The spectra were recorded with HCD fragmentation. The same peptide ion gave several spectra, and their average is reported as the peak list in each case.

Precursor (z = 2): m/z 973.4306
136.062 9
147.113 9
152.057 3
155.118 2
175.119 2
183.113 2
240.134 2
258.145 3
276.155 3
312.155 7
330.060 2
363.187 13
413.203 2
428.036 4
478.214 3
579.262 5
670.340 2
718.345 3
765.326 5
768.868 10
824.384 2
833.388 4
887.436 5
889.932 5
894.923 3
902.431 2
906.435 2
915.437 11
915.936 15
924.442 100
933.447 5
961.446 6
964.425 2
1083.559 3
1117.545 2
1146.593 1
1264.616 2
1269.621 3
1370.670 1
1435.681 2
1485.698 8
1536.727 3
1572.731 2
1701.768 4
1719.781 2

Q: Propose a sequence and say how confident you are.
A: {"S(+79.97)LETGNFRPVGETDSEK": "secure, 99%"}

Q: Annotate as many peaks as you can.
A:
147.113 → y1
183.113 → b2-H3PO4
258.145 → y2-H2O
276.155 → y2
312.155 → b3-H3PO4
363.187 → y3
413.203 → b4-H3PO4
478.214 → y4
579.262 → y5
718.345 → y13^2
765.326 → y7
768.868 → y14^2
824.384 → y15-H2O^2
833.388 → y15^2
887.436 → b8-H3PO4
889.932 → y16^2
924.442 → parent-H3PO4^2
961.446 → y9
964.425 → parent-H2O^2
1083.559 → b10-H3PO4
1117.545 → y10
1264.616 → y11
1269.621 → b12-H3PO4
1370.670 → b13-H3PO4
1435.681 → y13
1485.698 → b14-H3PO4
1536.727 → y14
1572.731 → b15-H3PO4
1701.768 → b16-H3PO4